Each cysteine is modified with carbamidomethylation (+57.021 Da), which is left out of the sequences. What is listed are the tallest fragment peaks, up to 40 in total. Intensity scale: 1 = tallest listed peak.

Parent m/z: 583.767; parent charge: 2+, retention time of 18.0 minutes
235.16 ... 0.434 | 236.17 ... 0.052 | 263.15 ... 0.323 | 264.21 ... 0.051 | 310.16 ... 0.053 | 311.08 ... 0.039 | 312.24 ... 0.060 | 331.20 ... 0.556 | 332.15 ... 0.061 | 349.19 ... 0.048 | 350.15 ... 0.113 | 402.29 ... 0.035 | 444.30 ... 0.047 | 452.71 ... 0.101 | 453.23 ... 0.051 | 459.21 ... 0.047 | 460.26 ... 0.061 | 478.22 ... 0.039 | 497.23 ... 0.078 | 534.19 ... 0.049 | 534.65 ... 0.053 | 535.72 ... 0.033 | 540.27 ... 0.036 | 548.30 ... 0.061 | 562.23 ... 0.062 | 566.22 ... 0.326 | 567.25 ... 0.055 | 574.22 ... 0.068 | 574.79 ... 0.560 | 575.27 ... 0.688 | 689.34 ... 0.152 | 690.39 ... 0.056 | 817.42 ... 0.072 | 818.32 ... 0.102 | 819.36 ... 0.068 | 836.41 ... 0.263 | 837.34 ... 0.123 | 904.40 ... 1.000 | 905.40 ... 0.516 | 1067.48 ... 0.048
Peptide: VYSQDDGAPSK
P(correct): 0.99
PTMs: none
Calculated mass: 1165.5251 Da
Backbone bonds with an ion: 8 of 10
From protein: Actin-related protein 2/3 complex subunit 3 (AB1Y20_000808, A0AB34K5U4)
Neutral mass: 1165.519 Da
Order taken from the database: P9-K11
Peak annotations: 331.20 y3, 402.29 y4, 459.21 y5, 574.22 y6, 689.34 y7, 817.42 y8, 904.40 y9, 452.71 y9 2+, 1067.48 y10, 534.19 y10 2+, 263.15 b2, 350.15 b3, 478.22 b4, 836.41 b8, 460.26 b4-H2O, 818.32 b8-H2O, 235.16 a2, 574.79 precursor-H2O 2+, 837.34 b8 13C, 905.40 y9 13C

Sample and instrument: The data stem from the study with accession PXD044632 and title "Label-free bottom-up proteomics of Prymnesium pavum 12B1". Sampled organism(s): Prymnesium parvum. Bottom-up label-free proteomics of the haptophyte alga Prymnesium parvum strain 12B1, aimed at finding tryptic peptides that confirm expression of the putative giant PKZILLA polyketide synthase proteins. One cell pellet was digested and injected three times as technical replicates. Sample details: strain: 12B1; material: lyophilized cell pellet; extract: tryptic peptides (urea/SDS lysate). The protein sample was treated with trypsin for digestion. For these measurements the instrument was Orbitrap Fusion and fragmentation was done by CID. Fragment m/z values are accurate only to about 0.5.